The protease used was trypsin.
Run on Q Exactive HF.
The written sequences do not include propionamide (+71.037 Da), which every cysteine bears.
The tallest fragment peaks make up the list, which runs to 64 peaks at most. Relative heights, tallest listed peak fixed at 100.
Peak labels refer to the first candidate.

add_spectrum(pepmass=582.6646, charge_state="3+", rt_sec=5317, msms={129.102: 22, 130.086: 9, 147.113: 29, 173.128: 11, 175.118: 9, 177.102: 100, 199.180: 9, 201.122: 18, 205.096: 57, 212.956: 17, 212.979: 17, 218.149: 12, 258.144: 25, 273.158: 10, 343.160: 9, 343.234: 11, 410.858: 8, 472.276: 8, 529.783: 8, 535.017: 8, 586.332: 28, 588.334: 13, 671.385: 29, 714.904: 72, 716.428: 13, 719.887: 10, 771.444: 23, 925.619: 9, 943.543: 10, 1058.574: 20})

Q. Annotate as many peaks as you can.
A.
ion	m/z
y1 +K	147.113
y2 +A	218.149
y5 +QEL	588.334
y6 +K	716.428
y8 +NI	943.543
y8++	472.276
y9 +D	1058.574
y10++ +L	586.332
y12++ +GL	671.385
y13++ +S	714.904
y14++ +L	771.444
b2 +GF	205.096
y1-H2O	129.102
y1-NH3	130.086
y2-NH3	201.122
a2	177.102
int(LSG)	258.144
int(LDN)	343.160

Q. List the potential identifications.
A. GFLSGLLDNIKQELAK
How sure: 99%
Not ruled out: none

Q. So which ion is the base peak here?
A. The signal at m/z 177.102 corresponds to a2, namely the first 2 residues (GF), charge 1+, minus CO.